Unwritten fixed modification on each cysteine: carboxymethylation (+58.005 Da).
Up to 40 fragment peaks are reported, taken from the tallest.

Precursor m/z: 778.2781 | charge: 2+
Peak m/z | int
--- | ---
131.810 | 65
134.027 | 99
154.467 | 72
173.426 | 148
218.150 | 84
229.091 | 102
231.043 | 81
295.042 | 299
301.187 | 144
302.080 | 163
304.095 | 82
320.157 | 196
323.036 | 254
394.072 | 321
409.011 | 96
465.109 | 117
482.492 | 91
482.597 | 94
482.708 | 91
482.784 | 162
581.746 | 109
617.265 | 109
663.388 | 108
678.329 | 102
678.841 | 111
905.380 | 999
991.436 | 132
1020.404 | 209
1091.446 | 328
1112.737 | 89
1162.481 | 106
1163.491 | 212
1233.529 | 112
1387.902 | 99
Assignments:
134.027,a1
218.150,y2
295.042,a2
304.095,internal CAA
323.036,b2
394.072,b3
465.109,b4
581.746,y10++
617.265,y11++
905.380,y7
1020.404,y8
1091.446,y9
1162.481,y10
1233.529,y11
Match: CCAAADPHECYAK [99%]
Formula: C62H90N16O25S3
Intensity explained: 58%
Taxon: Homo sapiens
Observed mass: 1554.542 Da

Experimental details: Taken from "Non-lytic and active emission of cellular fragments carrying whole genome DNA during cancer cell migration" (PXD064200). Material from Mus musculus was analysed. Proteolysis: trypsin. The measurements were made on Orbitrap Fusion.